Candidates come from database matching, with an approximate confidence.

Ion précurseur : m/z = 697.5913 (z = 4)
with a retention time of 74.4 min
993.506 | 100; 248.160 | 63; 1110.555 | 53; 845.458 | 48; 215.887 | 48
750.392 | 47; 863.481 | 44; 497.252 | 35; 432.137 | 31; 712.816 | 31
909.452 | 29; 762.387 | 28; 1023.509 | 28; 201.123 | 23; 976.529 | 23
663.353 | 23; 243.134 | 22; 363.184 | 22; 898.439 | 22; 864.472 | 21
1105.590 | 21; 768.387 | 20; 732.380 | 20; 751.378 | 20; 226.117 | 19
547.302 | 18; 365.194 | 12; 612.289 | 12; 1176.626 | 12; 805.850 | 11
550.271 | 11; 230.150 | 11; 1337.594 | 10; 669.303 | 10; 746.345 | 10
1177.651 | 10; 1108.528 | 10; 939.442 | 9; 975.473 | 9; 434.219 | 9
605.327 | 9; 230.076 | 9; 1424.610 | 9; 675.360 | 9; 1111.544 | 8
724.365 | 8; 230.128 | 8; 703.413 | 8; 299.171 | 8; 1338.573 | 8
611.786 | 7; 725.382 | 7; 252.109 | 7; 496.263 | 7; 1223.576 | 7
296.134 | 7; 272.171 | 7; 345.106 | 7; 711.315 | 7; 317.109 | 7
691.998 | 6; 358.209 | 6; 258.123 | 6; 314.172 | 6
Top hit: NAINHLSILEAWSDNDPQYNKDTK selected as M+1
Probability correct: 90%
Modifications: none | Calculated mass: 2785.3307 Da | Bond coverage: 16 of 23
Annotation:
248.160: y2
363.184: y3
605.327: y5
768.387: y6
993.506: y8
497.252: y8^2
1108.528: y9
611.786: y10^2
1337.594: y11
669.303: y11^2
1424.610: y12
712.816: y12^2
805.850: y13^2
299.171: b3
550.271: b5
663.353: b6
750.392: b7
863.481: b8
1105.590: b10
1176.626: b11
725.382: b13^2
230.150: y2-18
975.473: y8-18
732.380: b7-18
845.458: b8-18
201.123: int(LS)
226.117: int(PQ)
230.076: int(DN)
230.128: int(AW-28)
243.134: int(LE)
252.109: int(NH)
258.123: int(AW)
314.172: int(LEA)
317.109: int(SDN)
345.106: int(DND)
365.194: int(INH)
432.137: int(SDND)
746.345: int(PQYNKD)
612.289: y10^2+i

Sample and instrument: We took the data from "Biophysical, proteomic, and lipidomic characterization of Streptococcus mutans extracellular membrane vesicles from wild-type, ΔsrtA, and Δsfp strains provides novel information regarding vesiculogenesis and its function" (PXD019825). The sample was sourced from Streptococcus mutans serotype C. The proteins were cleaved with trypsin. The instrument used was Q Exactive HF.